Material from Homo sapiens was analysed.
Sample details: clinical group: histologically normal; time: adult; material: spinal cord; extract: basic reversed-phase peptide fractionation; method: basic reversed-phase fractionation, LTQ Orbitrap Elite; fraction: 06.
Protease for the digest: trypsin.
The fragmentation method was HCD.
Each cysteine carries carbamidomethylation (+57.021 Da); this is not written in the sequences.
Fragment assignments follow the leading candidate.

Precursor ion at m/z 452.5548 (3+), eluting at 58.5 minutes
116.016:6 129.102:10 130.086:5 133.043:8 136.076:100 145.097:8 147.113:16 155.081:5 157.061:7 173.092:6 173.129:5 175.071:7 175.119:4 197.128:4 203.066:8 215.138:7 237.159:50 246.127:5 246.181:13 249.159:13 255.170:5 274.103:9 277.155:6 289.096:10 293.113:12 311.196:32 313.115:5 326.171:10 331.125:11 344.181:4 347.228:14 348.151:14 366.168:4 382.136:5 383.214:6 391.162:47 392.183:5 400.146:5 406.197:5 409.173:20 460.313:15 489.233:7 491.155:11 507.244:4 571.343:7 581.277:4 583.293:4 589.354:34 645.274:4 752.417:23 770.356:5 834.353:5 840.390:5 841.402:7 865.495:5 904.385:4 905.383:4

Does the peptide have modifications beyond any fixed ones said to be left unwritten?
The answer is no.

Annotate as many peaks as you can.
{"129.102": "y_1-H2O", "130.086": "y_1-NH3", "133.043": "imm C(cam)", "136.076": "imm Y", "147.113": "y_1", "175.071": "a_2", "197.128": "internal LT-H2O", "203.066": "b_2", "215.138": "internal LT", "246.181": "y_2", "249.159": "internal LY-CO", "274.103": "b_3", "277.155": "internal LY", "289.096": "internal AGC", "293.113": "internal YE", "313.115": "b_4-H2O", "326.171": "internal ELT-H2O", "331.125": "b_4", "344.181": "internal ELT", "347.228": "y_3", "406.197": "internal LYE", "460.313": "y_4", "491.155": "b_5", "507.244": "internal YELT", "571.343": "y_5-H2O", "589.354": "y_5", "752.417": "y_6", "865.495": "y_7"}

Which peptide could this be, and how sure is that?
SDAGCLYELTVK [very high, 99%]

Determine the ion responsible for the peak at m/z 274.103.
Ion b_3 is the peak at m/z 274.103: the first 3 residues (SDA), charge 1+.